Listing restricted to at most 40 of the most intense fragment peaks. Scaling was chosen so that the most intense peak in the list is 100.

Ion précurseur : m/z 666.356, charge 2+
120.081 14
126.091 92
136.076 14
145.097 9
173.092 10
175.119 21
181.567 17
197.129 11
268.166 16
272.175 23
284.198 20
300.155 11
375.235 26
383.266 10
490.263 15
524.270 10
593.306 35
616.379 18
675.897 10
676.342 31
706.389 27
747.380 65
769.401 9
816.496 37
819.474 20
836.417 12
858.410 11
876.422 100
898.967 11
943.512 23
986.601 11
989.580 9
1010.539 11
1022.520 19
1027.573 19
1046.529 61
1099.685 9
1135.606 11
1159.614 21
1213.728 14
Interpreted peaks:
- y1, 175.119
- y3, 375.235
- y4, 490.263
- y5, 676.342
- y6, 747.380
- y7, 876.422
- y8, 1046.529
- y9, 1159.614
- b2, 173.092
- y7-H2O, 858.410
- b3-H2O, 268.166
- a2, 145.097
- internal-LK[+42.0106], 284.198
- internal-K[+42.0106]E, 300.155
- imm. K(ac)-NH3, 126.091
Best hit: ATLK[+42.0106]EAWDSIR - 0.99
PTMs: acetylation on K4; Chemical formula: C59H94N16O19; Calculated mass: 1330.6881 Da; Matched intensity: 56%; Protein match: Cytochrome c oxidase assembly protein COX20, mitochondrial (COX20, Q04935); Protein positions: 63-73; Stretches of unproven order: A1-T2, S9-I10

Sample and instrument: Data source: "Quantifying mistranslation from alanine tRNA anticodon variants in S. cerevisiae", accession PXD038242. Organism of origin: Saccharomyces cerevisiae. Bead-beating lysis, reduction/alkylation, LysC digestion (or Sulfo-NHS acetylation plus trypsin for Lys variants), C18 stage-tip desalting; C18 nanoLC 95-min gradient, Orbitrap Eclipse data-dependent HCD MS/MS. The sample: material: cells; medium: medium lacking leucine and uracil. Digestion enzyme: trypsin. Acquisition details: instrument Orbitrap Eclipse, fragmentation HCD.